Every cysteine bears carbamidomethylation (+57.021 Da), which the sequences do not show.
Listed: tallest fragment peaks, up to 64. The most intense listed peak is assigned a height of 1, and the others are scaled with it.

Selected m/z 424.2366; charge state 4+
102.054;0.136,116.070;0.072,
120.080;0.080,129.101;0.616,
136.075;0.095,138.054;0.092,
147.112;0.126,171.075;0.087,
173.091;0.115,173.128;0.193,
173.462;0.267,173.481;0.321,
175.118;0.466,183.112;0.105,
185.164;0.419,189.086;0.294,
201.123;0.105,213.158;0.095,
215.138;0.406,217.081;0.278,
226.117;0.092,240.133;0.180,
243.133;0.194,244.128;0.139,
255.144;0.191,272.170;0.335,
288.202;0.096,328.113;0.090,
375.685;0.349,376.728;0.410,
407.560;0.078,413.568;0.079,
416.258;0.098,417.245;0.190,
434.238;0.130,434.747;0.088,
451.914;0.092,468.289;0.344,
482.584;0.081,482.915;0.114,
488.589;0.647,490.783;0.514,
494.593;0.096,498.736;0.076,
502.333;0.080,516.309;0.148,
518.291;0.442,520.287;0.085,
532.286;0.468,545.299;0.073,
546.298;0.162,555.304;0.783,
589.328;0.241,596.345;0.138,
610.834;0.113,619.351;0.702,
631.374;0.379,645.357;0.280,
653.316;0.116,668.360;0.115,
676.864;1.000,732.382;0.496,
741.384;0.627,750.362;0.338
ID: VLEDKELDRQPVPR
Certainty: 0.99
Other possibilities: none found
PTMs: none
Theoretical neutral mass: 1692.9159 Da
Error: +0.8 ppm
Cleavages seen: 12 of 13
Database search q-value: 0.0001
Observed mass: 1692.917 Da
Matched peaks:
* 102.05 = E immonium
* 175.12 = y1
* 185.16 = a2
* 213.16 = b2
* 215.14 = internal LE-CO
* 226.12 = internal QP
* 243.13 = internal LE
* 244.13 = internal DK
* 255.14 = y2-NH3
* 272.17 = y2
* 376.73 = y6²⁺
* 434.24 = y7²⁺
* 468.29 = y4
* 490.78 = y8²⁺
* 494.59 = y12³⁺
* 532.29 = y13³⁺
* 546.30 = y9-H2O²⁺
* 555.30 = y9²⁺
* 596.35 = y5
* 610.83 = y10-NH3²⁺
* 619.35 = y10²⁺
* 676.86 = y11²⁺
* 732.38 = y12-H2O²⁺
* 741.38 = y12²⁺

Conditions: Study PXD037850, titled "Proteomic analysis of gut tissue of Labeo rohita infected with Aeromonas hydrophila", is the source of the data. Sample organism: Labeo rohita. Sample conditions: material: intestine tissue; treatment: vehicle (PBS injection); time: 48 hours post infection. The digesting enzyme was trypsin. Data were collected with HCD fragmentation on Orbitrap Fusion.